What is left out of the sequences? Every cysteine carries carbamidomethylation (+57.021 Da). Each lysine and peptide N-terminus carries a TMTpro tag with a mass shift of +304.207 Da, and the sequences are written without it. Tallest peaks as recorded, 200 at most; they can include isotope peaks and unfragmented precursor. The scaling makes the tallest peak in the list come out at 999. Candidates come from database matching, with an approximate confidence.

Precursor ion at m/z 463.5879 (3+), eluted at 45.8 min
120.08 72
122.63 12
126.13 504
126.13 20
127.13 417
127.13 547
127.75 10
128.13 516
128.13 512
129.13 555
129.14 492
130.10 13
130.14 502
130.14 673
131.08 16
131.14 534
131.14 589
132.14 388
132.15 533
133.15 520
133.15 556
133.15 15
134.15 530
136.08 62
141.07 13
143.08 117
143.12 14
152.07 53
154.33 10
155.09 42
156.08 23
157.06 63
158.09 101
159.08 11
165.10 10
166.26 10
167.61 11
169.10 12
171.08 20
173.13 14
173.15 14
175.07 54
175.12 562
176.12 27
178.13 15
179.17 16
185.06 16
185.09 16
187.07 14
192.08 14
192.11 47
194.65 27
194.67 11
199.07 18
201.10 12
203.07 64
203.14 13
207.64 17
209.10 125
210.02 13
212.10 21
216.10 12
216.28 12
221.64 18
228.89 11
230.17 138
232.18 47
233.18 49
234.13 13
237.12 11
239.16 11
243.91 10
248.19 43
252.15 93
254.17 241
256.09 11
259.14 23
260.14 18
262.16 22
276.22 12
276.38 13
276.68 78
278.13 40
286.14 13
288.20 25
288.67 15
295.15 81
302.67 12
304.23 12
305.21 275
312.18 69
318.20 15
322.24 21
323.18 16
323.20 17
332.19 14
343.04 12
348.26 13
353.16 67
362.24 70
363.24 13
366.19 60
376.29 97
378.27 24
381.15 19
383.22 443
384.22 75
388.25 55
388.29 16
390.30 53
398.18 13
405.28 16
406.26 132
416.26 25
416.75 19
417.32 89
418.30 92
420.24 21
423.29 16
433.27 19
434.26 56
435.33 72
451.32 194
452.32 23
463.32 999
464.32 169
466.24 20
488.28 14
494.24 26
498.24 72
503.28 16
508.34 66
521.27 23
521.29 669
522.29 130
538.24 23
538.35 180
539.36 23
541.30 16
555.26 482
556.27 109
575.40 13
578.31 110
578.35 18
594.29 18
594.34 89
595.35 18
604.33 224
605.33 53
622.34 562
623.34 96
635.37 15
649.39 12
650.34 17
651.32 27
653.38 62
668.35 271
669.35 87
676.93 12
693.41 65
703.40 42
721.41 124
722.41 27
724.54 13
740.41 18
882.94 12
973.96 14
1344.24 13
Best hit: TDTVLGDAHR 0.99
Calculated mass: 1387.7380 Da; Precursor error: +2.8 ppm; Cleavages seen: 9 of 9; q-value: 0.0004; Measured neutral mass: 1387.742 Da
Annotation:
126.13  tag reporter
126.13  tag reporter
127.13  tag reporter
127.13  tag reporter
128.13  tag reporter
128.13  tag reporter
129.13  tag reporter
129.14  tag reporter
130.14  tag reporter
130.14  tag reporter
131.14  tag reporter
131.14  tag reporter
132.14  tag reporter
132.15  tag reporter
133.15  tag reporter
133.15  tag reporter
133.15  tag reporter
134.15  tag reporter
158.09  y1-NH3
159.08  internal DA-CO
175.12  y1
176.12  y1 M+1
187.07  internal DA
192.11  y3++
209.10  internal AH
286.14  internal LGD
295.15  y2-NH3
305.21  whole tag
312.18  y2
366.19  y3-NH3
378.27  a1
381.15  internal GDAH
383.22  y3
384.22  y3 M+1
406.26  b1
498.24  y4
503.28  b2-H2O
521.29  b2
522.29  b2 M+1
538.24  y5-NH3
555.26  y5
556.27  y5 M+1
594.34  a3
595.35  a3 M+1
604.33  b3-H2O
605.33  b3-H2O M+1
622.34  b3
623.34  b3 M+1
650.34  y6-H2O
651.32  y6-NH3
668.35  y6
669.35  y6 M+1
693.41  a4
703.40  b4-H2O
721.41  b4
722.41  b4 M+1

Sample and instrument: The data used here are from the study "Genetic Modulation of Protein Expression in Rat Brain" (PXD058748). Biological source: Rattus norvegicus. Recorded for this sample: material: whole brain. enzyme=trypsin. Mass spectrometer Orbitrap Fusion, fragmentation HCD.